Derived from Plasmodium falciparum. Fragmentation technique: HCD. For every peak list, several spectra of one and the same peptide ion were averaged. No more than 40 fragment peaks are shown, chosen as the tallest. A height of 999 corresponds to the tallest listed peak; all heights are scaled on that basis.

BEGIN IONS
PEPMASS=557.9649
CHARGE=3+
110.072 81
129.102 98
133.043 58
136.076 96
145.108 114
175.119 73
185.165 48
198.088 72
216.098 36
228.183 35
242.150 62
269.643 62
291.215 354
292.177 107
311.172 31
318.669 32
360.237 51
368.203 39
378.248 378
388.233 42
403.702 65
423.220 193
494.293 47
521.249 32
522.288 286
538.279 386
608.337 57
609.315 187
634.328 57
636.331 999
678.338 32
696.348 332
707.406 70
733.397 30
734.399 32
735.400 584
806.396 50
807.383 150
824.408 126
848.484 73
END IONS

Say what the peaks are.
immonium C(cam) = 133.04, intact tag = 145.11, int QS-H2O = 198.09, int QS = 216.10, int LQ = 242.15, y3²⁺ = 269.64, y1 = 291.22, b1 = 292.18, y2-H2O = 360.24, y2 = 378.25, y6-H2O²⁺ = 403.70, b2 = 423.22, a3 = 494.29, y3-NH3 = 521.25, b3 = 522.29, y3 = 538.28, a4 = 608.34, y4 = 609.32, b4 = 636.33, y5-H2O = 678.34, y5 = 696.35, a5 = 707.41, b5 = 735.40, y6-H2O = 806.40, y6-NH3 = 807.38, y6 = 824.41, b6 = 848.48

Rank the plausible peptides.
- [+144.1021]-FMVNVLQSAC[+57.0215]SK[+144.1021], near certain, 99%

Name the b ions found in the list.
b1, b2, b3, b4, b5 and b6.

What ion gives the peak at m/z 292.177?
m/z 292.177 is due to b1, that is, the first residue (F), charge 1+.

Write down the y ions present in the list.
y1, y2, y3, y4, y5 and y6.